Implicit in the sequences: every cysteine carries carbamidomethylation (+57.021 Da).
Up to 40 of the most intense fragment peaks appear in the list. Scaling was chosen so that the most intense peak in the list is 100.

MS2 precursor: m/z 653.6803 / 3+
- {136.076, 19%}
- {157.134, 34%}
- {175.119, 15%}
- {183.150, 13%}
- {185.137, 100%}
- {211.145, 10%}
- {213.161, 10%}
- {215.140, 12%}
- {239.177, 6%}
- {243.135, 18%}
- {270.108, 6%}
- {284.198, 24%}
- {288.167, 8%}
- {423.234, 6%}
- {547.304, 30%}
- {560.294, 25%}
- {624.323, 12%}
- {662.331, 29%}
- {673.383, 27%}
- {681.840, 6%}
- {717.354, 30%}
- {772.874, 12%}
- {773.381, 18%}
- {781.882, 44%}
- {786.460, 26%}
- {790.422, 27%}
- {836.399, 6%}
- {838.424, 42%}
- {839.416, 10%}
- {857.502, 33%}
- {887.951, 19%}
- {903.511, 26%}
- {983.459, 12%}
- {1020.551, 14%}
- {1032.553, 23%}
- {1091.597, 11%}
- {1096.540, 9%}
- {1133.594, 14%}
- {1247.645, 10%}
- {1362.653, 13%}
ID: IAVLEADNTELKDQMLR (confidence 0.99)
Modifications: none
Chemical formula: C83H143N23O29S
Matched intensity: 56%
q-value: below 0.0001
From protein: Protein GrpE (grpE, Q57FK5)
Taxon: Brucella abortus
Neutral mass: 1958.019 Da
Residues the ladder does not order: I1-A2, Q14-L16
Ion assignments:
| m/z | ion |
|---|---|
| 157.134 | a2+ |
| 175.119 | y1+ |
| 213.161 | internal VL |
| 215.140 | internal LE-CO |
| 243.135 | internal LE |
| 284.198 | b3+ |
| 547.304 | y4+ |
| 624.323 | y10++ |
| 662.331 | y5+ |
| 681.840 | y11++ |
| 717.354 | y12++ |
| 772.874 | y13-H2O++ |
| 773.381 | y13-H2O++ isotope |
| 781.882 | y13++ |
| 790.422 | y6+ |
| 838.424 | y14++ |
| 887.951 | y15++ |
| 903.511 | y7+ |
| 1032.553 | y8+ |
| 1133.594 | y9+ |
| 1247.645 | y10+ |

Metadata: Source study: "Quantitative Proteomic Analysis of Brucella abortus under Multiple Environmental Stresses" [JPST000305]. organism=Brucella abortus. The digesting enzyme was trypsin. MS instrument: Q Exactive.